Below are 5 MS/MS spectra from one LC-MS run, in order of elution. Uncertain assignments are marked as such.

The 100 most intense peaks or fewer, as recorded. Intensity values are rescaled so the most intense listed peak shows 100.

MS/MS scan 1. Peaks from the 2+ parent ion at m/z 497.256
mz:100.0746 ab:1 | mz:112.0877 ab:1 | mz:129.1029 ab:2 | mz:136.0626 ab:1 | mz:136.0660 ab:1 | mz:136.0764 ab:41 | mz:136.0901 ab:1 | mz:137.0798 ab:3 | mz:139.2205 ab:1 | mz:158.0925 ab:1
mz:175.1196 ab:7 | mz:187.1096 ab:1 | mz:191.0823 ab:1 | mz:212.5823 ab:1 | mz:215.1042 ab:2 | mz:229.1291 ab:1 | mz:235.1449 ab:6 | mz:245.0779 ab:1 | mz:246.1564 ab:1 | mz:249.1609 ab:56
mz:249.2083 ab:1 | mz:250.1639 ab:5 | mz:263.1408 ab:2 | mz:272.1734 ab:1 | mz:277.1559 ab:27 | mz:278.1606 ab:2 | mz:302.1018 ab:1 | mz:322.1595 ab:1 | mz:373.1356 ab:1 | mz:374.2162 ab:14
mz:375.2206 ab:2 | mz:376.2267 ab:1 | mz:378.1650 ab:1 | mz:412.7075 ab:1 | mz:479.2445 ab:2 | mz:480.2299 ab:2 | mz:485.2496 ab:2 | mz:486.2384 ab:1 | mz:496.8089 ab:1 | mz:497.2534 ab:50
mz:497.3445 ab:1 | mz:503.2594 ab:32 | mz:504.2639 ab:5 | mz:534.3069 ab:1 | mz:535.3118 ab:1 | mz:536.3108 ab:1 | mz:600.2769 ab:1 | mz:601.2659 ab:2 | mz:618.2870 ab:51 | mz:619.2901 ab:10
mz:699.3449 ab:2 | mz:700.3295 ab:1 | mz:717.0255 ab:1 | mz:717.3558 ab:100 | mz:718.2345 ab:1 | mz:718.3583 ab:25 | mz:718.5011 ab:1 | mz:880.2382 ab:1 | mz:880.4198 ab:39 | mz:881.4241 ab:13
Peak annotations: 175.12: y1 +R, 246.16: y2 +A, 374.22: y4 +GA, 503.26: y5 +E, 618.29: y6 +D, 717.36: y7 +V, 880.42: y8 +Y, 277.16: b2 +IY, 158.09: y1-17, 229.13: y2-17, 485.25: y5-18, 600.28: y6-18, 601.27: y6-17, 699.34: y7-18, 700.33: y7-17, 249.16: a2, 497.25: parent^2, 187.11: int VD-28, 215.10: int VD, 235.14: int YV-28, 245.08: int DE, 263.14: int YV, 302.10: int DEG, 373.14: int DEGA, 378.17: int YVD, 112.09: imm. R-17, 136.08: imm. Y, 137.08: imm. Y iso1, 250.16: a2 iso1, 278.16: b2 iso1, 375.22: y4 iso1, 376.23: y4 iso2, 504.26: y5 iso1, 619.29: y6 iso1, 718.36: y7 iso1, 881.42: y8 iso1
Ranking:
1. IYVDEGAAR: 0.80
2. LYVDEGAAR: 0.15
The I/L forms fit the peaks equally well.
Precursor neutral mass: 992.497 Da

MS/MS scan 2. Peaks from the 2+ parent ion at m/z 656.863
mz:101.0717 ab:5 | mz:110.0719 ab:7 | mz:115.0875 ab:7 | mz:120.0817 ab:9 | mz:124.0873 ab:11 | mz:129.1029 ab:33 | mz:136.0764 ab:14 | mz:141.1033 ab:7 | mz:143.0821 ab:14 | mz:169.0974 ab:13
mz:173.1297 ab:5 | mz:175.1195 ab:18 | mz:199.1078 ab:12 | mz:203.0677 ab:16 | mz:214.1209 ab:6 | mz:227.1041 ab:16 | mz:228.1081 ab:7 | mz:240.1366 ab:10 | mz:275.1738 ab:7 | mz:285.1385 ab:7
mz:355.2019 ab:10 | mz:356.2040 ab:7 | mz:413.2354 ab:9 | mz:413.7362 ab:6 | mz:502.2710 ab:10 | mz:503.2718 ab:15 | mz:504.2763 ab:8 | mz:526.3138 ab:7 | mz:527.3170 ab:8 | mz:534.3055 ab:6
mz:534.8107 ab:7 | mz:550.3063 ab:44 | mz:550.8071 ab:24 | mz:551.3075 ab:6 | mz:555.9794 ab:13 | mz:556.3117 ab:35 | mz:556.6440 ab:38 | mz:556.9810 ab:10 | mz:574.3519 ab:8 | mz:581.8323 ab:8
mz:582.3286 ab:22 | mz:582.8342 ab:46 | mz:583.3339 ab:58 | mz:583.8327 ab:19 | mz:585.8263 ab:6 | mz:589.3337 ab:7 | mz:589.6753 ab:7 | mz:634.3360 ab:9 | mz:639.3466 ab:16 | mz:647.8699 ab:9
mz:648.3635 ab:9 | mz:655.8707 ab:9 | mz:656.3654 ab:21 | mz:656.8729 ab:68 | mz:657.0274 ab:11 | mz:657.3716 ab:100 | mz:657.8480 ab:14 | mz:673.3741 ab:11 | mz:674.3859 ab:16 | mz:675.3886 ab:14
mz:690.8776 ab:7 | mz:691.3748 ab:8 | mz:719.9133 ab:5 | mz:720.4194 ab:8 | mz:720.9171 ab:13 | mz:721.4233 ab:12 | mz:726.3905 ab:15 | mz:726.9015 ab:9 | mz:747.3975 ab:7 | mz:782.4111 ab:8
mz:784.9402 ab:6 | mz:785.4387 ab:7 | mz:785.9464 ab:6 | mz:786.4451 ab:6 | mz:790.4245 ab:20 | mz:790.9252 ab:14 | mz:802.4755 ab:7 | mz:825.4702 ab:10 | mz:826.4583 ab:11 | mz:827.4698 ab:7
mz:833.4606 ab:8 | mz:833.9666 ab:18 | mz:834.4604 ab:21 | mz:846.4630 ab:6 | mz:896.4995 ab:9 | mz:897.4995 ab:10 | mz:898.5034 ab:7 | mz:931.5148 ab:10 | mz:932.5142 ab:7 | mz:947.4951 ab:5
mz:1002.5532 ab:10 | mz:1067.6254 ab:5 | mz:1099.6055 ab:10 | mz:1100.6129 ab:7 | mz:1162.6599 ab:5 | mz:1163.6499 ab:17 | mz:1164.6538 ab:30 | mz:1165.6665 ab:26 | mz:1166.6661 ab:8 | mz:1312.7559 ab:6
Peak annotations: 275.17: y3 +AGK, 574.35: y6 +VSI, 802.48: y8 +EV, 931.51: y9 +E, 1002.55: y10 +A, 1099.61: y11 +P, 550.31: y11^2, 585.83: y12^2 +A, 143.08: b2 +AA, 214.12: b3 +A, 129.10: y1-18, 785.44: y8-17, 115.09: a2, 550.81: y11^2 iso1, 551.31: y11^2 iso2, 786.45: y8-17 iso1, 932.51: y9 iso1, 1100.61: y11 iso1
Ranking:
1. AAAPAEEVVSIAGK: 0.90
Mods: none
Share of listed intensity explained: 16%
Cleavages seen: 7 of 13
Protein: Diaminopimelate decarboxylase (lysA, A0A1M6HEM3)
Precursor neutral mass: 1311.711 Da

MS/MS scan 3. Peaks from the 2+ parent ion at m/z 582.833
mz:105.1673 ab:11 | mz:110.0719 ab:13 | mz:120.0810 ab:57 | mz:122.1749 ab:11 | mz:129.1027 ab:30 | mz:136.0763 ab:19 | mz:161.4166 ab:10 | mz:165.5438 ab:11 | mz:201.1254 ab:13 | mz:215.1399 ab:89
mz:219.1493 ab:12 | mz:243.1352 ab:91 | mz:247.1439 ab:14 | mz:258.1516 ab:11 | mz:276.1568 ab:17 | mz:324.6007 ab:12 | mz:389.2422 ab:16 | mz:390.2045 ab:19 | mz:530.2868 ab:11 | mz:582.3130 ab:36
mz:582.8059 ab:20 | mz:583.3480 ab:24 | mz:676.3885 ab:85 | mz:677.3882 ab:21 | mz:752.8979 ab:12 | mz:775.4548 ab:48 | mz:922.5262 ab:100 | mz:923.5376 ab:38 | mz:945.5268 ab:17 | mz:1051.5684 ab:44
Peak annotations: 276.16: y2 +EK, 389.24: y3 +L, 676.39: y6 +SSL, 775.45: y7 +V, 922.53: y8 +F, 1051.57: y9 +E, 243.14: b2 +IE, 390.20: b3 +F, 129.10: y1-18, 215.14: a2, 201.13: int SL, 219.15: int FV-28, 247.14: int FV, 120.08: imm. F, 677.39: y6 iso1, 923.54: y8 iso1
Ranking:
1. IEFVSSLLEK: 0.99
Mods: none
Share of listed intensity explained: 76%
Cleavages seen: 6 of 9
Protein: Thiosulfate reductase / polysulfide reductase chain A (SAMN02745219_00144, A0A1M6AHT1)
Precursor neutral mass: 1163.651 Da

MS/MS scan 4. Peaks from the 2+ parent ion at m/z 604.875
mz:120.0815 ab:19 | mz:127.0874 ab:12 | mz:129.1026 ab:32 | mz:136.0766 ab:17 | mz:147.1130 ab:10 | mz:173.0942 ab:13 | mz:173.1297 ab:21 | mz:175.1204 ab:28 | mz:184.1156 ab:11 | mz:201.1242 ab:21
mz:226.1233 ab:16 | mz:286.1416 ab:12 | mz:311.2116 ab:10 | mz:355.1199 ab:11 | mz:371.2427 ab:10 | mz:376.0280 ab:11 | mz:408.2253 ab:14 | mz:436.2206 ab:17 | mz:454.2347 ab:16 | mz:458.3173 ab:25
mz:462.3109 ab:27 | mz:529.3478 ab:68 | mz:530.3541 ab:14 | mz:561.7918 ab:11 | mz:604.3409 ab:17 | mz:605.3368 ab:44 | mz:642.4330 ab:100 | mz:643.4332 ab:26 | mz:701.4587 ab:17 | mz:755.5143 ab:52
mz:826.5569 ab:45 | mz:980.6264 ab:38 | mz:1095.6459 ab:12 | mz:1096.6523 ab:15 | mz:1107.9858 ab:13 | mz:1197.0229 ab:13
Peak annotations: 175.12: y1 +R, 458.32: y4 +LAV, 529.35: y5 +A, 642.43: y6 +L, 755.51: y7 +L, 826.56: y8 +A, 462.31: y9^2 +P, 980.63: y10 +G, 1095.65: y11 +D, 286.14: b3 +LDG, 454.23: b5 +PA, 436.22: b5-18, 201.12: a2, 530.35: y5 iso1, 643.43: y6 iso1, 1096.65: y11 iso1
Ranking:
1. LDGPALLALAVR: 0.99
Mods: none
Share of listed intensity explained: 61%
Cleavages seen: 9 of 11
Precursor neutral mass: 1207.735 Da

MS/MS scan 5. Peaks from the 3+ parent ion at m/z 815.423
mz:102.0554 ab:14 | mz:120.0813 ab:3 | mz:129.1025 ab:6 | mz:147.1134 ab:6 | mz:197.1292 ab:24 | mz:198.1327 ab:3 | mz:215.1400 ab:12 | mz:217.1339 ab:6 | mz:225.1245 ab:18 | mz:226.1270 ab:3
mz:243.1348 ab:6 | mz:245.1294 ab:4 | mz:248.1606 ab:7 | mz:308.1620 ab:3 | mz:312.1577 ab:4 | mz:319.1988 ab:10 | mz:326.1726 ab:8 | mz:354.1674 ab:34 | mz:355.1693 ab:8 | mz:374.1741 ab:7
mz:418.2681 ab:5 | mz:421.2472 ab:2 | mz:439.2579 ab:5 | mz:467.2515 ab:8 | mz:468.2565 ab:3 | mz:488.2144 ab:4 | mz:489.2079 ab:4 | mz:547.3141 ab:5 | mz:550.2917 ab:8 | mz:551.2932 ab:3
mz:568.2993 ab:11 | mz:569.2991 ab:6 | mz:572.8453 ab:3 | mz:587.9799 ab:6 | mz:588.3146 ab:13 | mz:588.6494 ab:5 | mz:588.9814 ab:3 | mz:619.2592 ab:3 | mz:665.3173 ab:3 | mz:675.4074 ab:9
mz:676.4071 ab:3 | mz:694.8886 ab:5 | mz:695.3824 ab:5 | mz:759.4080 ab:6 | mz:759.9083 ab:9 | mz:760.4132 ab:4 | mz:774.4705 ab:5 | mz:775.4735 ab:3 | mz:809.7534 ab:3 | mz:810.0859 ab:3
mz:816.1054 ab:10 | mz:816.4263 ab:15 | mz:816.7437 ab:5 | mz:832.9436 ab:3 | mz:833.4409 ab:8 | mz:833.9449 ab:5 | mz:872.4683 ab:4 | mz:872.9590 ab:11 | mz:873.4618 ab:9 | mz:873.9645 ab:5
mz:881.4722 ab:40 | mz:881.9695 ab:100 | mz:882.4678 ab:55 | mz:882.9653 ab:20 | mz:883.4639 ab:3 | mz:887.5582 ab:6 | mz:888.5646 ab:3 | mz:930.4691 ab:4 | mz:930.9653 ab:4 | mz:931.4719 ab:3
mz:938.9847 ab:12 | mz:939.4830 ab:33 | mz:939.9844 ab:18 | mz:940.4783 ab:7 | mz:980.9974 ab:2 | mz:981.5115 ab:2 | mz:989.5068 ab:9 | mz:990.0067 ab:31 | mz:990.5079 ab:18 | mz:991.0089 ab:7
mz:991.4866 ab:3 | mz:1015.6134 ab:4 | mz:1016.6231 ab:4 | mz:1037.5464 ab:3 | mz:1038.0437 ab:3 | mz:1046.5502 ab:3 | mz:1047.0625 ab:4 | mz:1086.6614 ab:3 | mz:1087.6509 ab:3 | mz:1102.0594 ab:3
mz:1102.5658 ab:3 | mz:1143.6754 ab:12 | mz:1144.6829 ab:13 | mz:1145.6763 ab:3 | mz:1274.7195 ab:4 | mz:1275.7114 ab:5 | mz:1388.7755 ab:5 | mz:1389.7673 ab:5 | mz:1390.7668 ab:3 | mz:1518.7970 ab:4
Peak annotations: 147.11: y1 +K, 248.16: y2 +T, 319.20: y3 +A, 418.27: y4 +V, 547.31: y5 +E, 675.41: y6 +K, 774.47: y7 +V, 887.56: y8 +L, 1015.61: y9 +Q, 1086.66: y10 +A, 1143.68: y11 +G, 1274.72: y12 +M, 1388.78: y13 +N, 694.89: y13^2, 759.41: y14^2 +E, 872.47: y16^2 +P[+15.9949]L, 243.13: b2 +EI, 129.10: y1-18, 225.12: b2-18, 354.17: b3-18, 467.25: b4-18, 568.30: b5-18, 102.06: a1, 215.14: a2, 809.75: parent-17^3, 226.13: b2-18 iso1, 355.17: b3-18 iso1, 468.26: b4-18 iso1, 569.30: b5-18 iso1, 676.41: y6 iso1, 759.91: y14^2 iso1, 760.41: y14^2 iso2, 775.47: y7 iso1, 810.09: parent-17^3 iso1, 888.56: y8 iso1, 1016.62: y9 iso1, 1144.68: y11 iso1, 1145.68: y11 iso2, 1389.77: y13 iso1, 1390.77: y13 iso2
Ranking:
1. EIELTDP[+15.9949]LENMGAQLVKEVATK: 0.90
Mods: oxidation on P7
Share of listed intensity explained: 32%
Cleavages seen: 16 of 21
Protein: Chaperonin GroEL (groL, A0A6N7INE3)
Precursor neutral mass: 2443.247 Da

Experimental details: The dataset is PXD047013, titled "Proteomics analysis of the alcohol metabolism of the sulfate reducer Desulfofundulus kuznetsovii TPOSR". The material is from Desulfofundulus sp. TPOSR. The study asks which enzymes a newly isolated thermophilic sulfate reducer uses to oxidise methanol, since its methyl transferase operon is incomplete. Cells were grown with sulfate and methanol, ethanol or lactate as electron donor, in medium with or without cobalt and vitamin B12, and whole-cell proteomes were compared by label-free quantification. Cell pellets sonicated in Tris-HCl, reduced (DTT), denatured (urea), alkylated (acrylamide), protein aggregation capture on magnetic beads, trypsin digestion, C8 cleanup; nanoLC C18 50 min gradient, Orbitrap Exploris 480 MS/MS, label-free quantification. Sample conditions: strain: TPOSR (DSM 110707); genome: GCF_011393055.1; material: cells; treatment: lactate (20 mM) as electron donor; time: mid-exponential phase. The protease used was trypsin. MS2 spectra: HCD, acquired on Orbitrap Exploris 480.